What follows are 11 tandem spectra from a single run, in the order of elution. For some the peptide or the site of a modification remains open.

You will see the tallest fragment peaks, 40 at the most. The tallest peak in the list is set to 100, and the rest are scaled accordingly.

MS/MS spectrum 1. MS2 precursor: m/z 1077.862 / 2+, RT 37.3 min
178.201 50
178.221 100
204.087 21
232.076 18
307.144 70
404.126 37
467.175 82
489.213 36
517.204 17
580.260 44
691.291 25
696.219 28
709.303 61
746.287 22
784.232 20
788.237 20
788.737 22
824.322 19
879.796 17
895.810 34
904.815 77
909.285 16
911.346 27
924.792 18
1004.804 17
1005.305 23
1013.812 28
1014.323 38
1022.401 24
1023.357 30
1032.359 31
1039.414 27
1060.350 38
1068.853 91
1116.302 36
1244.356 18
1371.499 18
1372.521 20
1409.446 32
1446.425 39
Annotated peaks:
307.144,y2
467.175,y3
580.260,y4
709.303,y5
824.322,y6
1039.414,y8
1409.446,y11
904.815,y15++
232.076,b2
404.126,b4
517.204,b5
746.287,b7
1116.302,b10
1244.356,b11
1446.425,b13
691.291,y5-H2O
1022.401,y8-NH3
696.219,y11-H2O++
895.810,y15-H2O++
489.213,a5
1068.853,precursor-H2O++
ID: AC(cam)DGINDC(cam)GDQSDELC(cam)C(cam)K and a calcium ion in place of two protons (+37.947 Da), position not fixed by the fragments
ID confidence: highly likely, 90%
Lower-ranked matches: nothing close

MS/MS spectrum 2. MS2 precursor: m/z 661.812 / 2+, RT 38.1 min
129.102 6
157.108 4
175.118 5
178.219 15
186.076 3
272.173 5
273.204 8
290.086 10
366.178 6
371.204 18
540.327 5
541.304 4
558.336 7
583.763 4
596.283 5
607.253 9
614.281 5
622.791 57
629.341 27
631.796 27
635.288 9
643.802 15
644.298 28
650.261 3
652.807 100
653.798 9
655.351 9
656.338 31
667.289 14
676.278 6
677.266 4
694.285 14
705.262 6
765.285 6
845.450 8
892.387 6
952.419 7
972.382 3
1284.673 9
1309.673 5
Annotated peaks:
175.118,y1
272.173,y2
629.341,y5
952.419,y8
583.763,y10++
371.204,b3
541.304,b5
694.285,b6
157.108,y1-H2O
765.285,y6-NH3
676.278,b6-H2O
677.266,b6-NH3
652.807,precursor-H2O++
ID: RVDAVDPPYPR plus a calcium ion in place of two protons (+37.947 Da), site not determined
ID confidence: highly likely, 90%
Lower-ranked matches: nothing close

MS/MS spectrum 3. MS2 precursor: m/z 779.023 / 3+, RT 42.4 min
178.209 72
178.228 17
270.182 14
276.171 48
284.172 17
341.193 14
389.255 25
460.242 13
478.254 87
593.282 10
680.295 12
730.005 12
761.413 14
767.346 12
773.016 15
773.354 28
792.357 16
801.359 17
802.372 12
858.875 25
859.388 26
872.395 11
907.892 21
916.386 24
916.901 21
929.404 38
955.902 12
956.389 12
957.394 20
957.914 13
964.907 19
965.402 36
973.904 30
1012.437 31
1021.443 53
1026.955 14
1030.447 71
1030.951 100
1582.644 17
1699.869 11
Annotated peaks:
284.172,y2
341.193,y3
478.254,y4
680.295,y12++
801.359,y14++
858.875,y15++
916.386,y16++
973.904,y17++
1030.447,y18++
276.171,b2
389.255,b3
929.404,b16++
460.242,y4-H2O
792.357,y14-H2O++
907.892,y16-NH3++
964.907,y17-H2O++
965.402,y17-NH3++
1021.443,y18-H2O++
773.016,precursor-H2O+++
773.354,precursor-NH3+++
1030.951,y18++ 13C
ID: FKLDDDLEHQGGHVLDHGHK plus a calcium ion in place of two protons (+37.947 Da), site not determined
ID confidence: about even, 40%
Lower-ranked matches: something else - about even, 60%

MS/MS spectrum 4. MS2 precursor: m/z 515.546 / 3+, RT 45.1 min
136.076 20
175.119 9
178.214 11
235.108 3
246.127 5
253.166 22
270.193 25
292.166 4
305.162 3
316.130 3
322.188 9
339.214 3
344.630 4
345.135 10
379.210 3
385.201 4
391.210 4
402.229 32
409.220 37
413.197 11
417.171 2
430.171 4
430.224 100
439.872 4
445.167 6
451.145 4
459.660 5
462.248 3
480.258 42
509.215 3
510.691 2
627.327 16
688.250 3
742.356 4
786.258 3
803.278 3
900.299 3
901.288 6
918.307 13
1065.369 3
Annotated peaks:
175.119,y1
322.188,y2
409.220,y3
480.258,y4
627.327,y5
742.356,y6
292.166,b2
445.167,b3
688.250,b5
344.630,b5++
803.278,b6
918.307,b7
459.660,b7++
1065.369,b8
305.162,y2-NH3
391.210,y3-H2O
462.248,y4-H2O
786.258,b6-NH3
900.299,b7-H2O
901.288,b7-NH3
451.145,b7-NH3++
417.171,a3
235.108,internal SF
136.076,imm. Y
ID: YKEENDDFASFR plus an aluminium ion in place of three protons (+23.958 Da), site not determined
ID confidence: highly likely, 90%
Lower-ranked matches: nothing close

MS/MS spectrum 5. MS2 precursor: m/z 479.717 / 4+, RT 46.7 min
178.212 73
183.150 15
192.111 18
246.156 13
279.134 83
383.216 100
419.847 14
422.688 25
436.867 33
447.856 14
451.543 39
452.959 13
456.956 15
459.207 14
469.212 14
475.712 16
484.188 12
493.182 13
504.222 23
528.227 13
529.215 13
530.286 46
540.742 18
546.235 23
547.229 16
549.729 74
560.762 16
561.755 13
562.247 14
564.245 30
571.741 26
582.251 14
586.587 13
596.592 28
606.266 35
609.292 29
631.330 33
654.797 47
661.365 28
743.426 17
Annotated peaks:
246.156,y2
383.216,y3
192.111,y3++
530.286,y4
631.330,y5
571.741,y9++
451.543,y11+++
596.592,y15+++
564.245,b5
459.207,b4-H2O
546.235,b5-H2O
ID: KC(cam)STSPLLEAC(cam)TFHRA, carrying a calcium ion in place of two protons (+37.947 Da) at an undetermined site
ID confidence: about even, 40%
Lower-ranked matches: something else - about even, 60%

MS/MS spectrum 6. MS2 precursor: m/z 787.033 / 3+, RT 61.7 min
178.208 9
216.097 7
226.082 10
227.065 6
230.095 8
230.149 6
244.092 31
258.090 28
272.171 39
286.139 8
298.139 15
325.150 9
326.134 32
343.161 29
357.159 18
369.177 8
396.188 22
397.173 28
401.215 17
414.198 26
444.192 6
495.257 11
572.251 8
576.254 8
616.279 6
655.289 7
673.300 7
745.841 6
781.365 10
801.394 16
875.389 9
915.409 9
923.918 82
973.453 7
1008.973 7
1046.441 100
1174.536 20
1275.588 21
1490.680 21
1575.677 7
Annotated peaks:
272.171,y2
401.215,y3
1174.536,b11-H2O
ID: QEINAAVEHAENPC(cam)HKEEPR at M+1
ID confidence: less likely, 35%
Lower-ranked matches: YDPHQNQWTVC(cam)RPM(ox)KEPR at M+1 - less likely, 15%; QEIN(deam)AAVEHAENPC(cam)HKEEPR - less likely, 5%; something else - about even, 45%

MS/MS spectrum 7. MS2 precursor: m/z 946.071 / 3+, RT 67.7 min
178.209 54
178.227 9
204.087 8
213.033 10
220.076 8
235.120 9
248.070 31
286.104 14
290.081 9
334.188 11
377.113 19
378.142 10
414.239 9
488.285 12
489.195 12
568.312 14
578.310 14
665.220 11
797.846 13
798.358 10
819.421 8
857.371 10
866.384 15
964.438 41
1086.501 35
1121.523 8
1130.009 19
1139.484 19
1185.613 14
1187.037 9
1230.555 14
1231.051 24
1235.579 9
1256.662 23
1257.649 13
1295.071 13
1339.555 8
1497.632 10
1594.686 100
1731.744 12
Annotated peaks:
488.285,y4
819.421,y7
1139.484,y9
1594.686,y14
797.846,y14++
1731.744,y15
866.384,y15++
964.438,y17++
1086.501,y19++
1130.009,y20++
1187.037,y21++
1230.555,y22++
1295.071,y23++
248.070,b2
377.113,b3
665.220,b6
1497.632,b14
414.239,y3-NH3
857.371,y15-H2O++
220.076,a2
235.120,internal HP
290.081,internal C(cam)E
334.188,internal PVH
578.310,internal PFPVH
1231.051,y22++ 13C
ID: SC(cam)ESNSPFPVHPGTAEC(cam)C(cam)TTEGLE(me)R
ID confidence: more likely than not, 65%
Lower-ranked matches: SC(cam)ESNSPFPVHPGTAEC(cam)C(cam)TTEGLER(me) - less likely, 20%; something else - less likely, 15%
Localization is not certain.
Protein: Vitamin D-binding protein (GC, F6WR51)
Taxon: Macaca mulatta

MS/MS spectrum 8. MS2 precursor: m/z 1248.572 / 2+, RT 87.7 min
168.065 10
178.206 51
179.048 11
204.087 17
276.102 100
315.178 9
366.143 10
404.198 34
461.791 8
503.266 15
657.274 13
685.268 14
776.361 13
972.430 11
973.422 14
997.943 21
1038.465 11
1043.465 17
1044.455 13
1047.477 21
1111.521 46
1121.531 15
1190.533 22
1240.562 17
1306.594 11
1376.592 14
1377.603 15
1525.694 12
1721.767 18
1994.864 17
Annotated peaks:
179.048,y1
276.102,y2
404.198,y3
503.266,y4
776.361,y7
1306.594,y11
685.268,b5
972.430,b8
1043.465,b9
1190.533,b10
1376.592,b11
1038.465,b18-NH3++
1377.603,b11 13C
ID: C(pyrocam)FKEHSSLAFWKTDASDVKPC(cam)
ID confidence: more likely than not, 70%
Lower-ranked matches: something else - less likely, 30%

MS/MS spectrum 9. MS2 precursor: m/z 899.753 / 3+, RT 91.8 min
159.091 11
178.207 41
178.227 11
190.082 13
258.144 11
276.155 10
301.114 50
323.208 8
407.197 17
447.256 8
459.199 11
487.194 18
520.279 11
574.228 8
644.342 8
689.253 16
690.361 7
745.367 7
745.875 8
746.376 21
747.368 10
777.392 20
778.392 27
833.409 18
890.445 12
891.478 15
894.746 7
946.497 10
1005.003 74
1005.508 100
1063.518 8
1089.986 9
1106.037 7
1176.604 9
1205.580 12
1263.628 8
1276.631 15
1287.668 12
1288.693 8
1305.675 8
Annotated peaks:
276.155,y2
407.197,y3
520.279,y4
746.376,y6
833.409,y7
946.497,y8
1205.580,y10
1276.631,y11
1005.003,y17++
1106.037,y19++
301.114,b3
487.194,b4
574.228,b5
689.253,b6
258.144,y2-H2O
459.199,a4
323.208,internal PPK
159.091,imm. W
1005.508,y17++ 13C
ID: N(deam)GQWSDPPKC(cam)LHAC(cam)VISPEIMEK
ID confidence: highly likely, 95%
Lower-ranked matches: nothing close
Mods: deamidation on N1, carbamidomethylation on C10 and carbamidomethylation on C14
Cleavages seen: 12 of 22
Protein: Complement factor H (CFH, H9H3P6)
Taxon: Macaca mulatta
Order not fixed by the main ion series: N1-Q3, P7-H12, C14-V15, P18-E19, E22-K23

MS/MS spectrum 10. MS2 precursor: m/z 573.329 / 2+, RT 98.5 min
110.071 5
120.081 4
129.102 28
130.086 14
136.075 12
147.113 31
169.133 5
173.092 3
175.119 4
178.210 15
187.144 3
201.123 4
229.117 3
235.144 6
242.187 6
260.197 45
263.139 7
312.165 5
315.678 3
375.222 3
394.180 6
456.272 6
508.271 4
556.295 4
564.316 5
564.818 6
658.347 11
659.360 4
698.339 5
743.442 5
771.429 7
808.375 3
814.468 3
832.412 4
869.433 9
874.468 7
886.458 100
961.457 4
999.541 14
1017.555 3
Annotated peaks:
147.113,y1
260.197,y2
375.222,y3
456.272,b3
658.347,b4
771.429,b5
886.458,b6
999.541,b7
129.102,y1-H2O
130.086,y1-NH3
242.187,y2-H2O
869.433,b6-NH3
564.316,precursor-H2O++
564.818,precursor-NH3++
201.123,internal LD-CO
229.117,internal LD
ID: RLWW(ox)LDLK
ID confidence: more likely than not, 70%
Lower-ranked matches: something else - less likely, 30%

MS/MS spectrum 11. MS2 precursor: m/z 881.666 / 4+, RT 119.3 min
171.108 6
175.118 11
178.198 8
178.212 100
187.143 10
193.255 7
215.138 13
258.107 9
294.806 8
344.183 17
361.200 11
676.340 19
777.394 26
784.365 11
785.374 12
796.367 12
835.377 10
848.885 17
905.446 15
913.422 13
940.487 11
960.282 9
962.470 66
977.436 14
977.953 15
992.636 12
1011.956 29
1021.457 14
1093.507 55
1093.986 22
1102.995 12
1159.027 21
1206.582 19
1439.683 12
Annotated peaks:
175.118,y1
361.200,y2
676.340,y5
777.394,y6
905.446,y7
962.470,y8
1093.507,y9
1206.582,y10
1439.683,b13
784.365,b14++
848.885,b15++
977.436,b17++
1159.027,b20++
1011.956,b18-H2O++
1093.986,b19-NH3++
258.107,internal QE
ID: FISHATC(cam)HDSLGLQEQESYLIMGQTSDLWR at M+1
ID confidence: highly likely, 90%
Lower-ranked matches: nothing close
Mods: carbamidomethylation on C7
Cleavages seen: 12 of 29
Order not fixed by the main ion series: F1-L13, Q16-E17, S18-L20, S26-L28

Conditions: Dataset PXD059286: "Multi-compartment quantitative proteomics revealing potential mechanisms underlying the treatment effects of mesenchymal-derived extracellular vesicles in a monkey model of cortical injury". Source species: Macaca mulatta. Conditions of this sample: material: depleted plasma; health: cortical injury of primary motor cortex; time: 14 days after injury (before second infusion). Proteins were subjected to digestion with trypsin. Which instrument and fragmentation? Orbitrap Fusion Lumos and HCD.